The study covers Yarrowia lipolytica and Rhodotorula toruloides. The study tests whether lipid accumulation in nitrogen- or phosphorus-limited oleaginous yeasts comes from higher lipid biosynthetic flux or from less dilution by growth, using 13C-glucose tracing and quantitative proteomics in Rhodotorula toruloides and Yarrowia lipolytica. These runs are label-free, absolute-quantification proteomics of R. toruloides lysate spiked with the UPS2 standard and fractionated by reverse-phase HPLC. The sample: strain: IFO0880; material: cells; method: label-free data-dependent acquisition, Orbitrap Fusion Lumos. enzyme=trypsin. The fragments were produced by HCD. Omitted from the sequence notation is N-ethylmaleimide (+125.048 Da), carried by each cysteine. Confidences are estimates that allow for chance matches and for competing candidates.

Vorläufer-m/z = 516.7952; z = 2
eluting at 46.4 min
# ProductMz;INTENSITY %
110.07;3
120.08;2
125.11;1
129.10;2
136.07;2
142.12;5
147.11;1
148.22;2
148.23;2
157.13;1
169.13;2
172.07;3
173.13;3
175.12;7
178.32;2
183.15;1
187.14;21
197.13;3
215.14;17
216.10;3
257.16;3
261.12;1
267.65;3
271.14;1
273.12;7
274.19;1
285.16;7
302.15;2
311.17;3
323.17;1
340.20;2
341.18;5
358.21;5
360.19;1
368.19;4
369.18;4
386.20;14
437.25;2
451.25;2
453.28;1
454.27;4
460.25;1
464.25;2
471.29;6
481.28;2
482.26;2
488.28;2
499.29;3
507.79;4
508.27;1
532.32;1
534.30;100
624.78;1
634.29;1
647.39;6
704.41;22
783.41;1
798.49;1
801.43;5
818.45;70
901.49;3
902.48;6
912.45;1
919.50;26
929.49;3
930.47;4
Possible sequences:
  ITNGIPYVR, high
Modified residues: none; Elemental formula: C47H77N13O13; Calculated monoisotopic mass: 1031.5764 Da; Precursor mass error: -0.5 ppm; Bonds covered: 8 of 8; Measured neutral mass: 1031.576 Da
Annotation: 175.12 y1, 274.19 y2, 437.25 y3, 534.30 y4, 267.65 y4++, 647.39 y5, 704.41 y6, 818.45 y7, 919.50 y8, 460.25 y8++, 215.14 b2, 386.20 b4, 499.29 b5, 257.16 y2-NH3, 801.43 y7-NH3, 901.49 y8-H2O, 902.48 y8-NH3, 451.25 y8-H2O++, 197.13 b2-H2O, 311.17 b3-H2O, 368.19 b4-H2O, 369.18 b4-NH3, 481.28 b5-H2O, 482.26 b5-NH3, 187.14 a2, 358.21 a4, 471.29 a5, 507.79 parent-H2O++, 172.07 NG internal, 216.10 TN internal, 261.12 PY internal, 273.12 TNG internal, 285.16 NGI internal, 360.19 PYV internal, 136.07 immonium Y